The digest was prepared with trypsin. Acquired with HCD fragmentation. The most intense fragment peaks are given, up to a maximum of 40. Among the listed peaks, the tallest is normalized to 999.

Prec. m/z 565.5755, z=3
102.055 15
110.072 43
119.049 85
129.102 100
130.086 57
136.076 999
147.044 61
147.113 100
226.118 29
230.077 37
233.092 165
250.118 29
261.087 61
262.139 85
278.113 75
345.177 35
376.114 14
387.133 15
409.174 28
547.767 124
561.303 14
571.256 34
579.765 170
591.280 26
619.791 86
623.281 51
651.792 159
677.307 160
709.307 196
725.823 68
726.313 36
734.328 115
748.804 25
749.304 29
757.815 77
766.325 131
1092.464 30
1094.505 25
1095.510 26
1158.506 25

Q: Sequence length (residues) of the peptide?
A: It contains 14 residues.

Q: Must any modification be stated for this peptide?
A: Yes: oxidation on M12.

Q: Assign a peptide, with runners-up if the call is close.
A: YNDGSPGREFYM[+15.9949]DK (99%)

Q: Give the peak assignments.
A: immonium E = 102.055; y1-H2O = 129.102; y1-NH3 = 130.086; immonium Y = 136.076; y1 = 147.113; int(ND) = 230.077; a2 = 250.118; b2-NH3 = 261.087; y2 = 262.139; b2 = 278.113; y3-CH4SO = 345.177; b3-NH3 = 376.114; y3 = 409.174; y9-CH4SO^2+ = 547.767; y9-NH3^2+ = 571.256; y9^2+ = 579.765; y10-CH4SO^2+ = 591.280; y11-CH4SO^2+ = 619.791; y10^2+ = 623.281; y11^2+ = 651.792; y12-CH4SO^2+ = 677.307; y12^2+ = 709.307; y13-CH4SO^2+ = 734.328; y13-NH3^2+ = 757.815; y13^2+ = 766.325